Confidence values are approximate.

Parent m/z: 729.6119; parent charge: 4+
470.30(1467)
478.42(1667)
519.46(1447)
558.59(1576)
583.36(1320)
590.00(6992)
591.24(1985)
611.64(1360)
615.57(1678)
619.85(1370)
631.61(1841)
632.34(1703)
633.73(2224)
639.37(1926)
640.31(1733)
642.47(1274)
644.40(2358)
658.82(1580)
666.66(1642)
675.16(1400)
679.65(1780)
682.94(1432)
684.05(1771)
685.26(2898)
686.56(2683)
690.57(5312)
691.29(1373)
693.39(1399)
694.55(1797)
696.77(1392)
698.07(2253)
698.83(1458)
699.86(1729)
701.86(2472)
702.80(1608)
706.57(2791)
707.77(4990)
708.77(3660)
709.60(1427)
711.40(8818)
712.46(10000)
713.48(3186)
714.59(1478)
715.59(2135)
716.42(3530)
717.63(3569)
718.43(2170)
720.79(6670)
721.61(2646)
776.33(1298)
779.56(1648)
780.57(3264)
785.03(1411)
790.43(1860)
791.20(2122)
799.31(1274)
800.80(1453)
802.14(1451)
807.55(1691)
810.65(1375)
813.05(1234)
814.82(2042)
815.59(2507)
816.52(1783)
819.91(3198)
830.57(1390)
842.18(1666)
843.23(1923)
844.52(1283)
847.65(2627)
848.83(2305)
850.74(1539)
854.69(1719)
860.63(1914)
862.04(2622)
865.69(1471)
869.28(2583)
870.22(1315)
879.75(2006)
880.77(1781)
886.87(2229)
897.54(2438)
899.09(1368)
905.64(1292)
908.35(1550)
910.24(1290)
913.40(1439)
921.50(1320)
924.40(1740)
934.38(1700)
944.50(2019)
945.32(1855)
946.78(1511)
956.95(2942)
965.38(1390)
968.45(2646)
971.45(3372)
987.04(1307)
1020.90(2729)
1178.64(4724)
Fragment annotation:
  590.00 y_10++
  690.57 y_6+
  819.91 b_15++
  854.69 y_15++
  944.50 b_9+
  968.45 y_8+
  1178.64 y_10+
Proposed peptide: IISLADIAM(+15.99)YTDDAEVPLYDVLEAMK
Probability correct: 90%
Modified residues: oxidation on M9; Chemical formula: C130H207N27O44S2; Precursor error: -1.6 ppm; Matched intensity: 12%; Cleavages seen: 6 of 25; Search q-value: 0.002; Precursor neutral mass: 2914.418 Da; Stretches of unproven order: I1-M9, Y10-T11, D12-E15, P17-L18, Y19-D20, V21-K26

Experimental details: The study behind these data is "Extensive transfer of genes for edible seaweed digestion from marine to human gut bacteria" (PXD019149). This one is from Bacteroides thetaiotaomicron. Conditions of this sample: strain: 3731. Digestion protease: trypsin. Spectra were acquired by CID fragmentation; the instrument was LTQ Orbitrap Classic. Fragment m/z values are accurate only to about 0.5.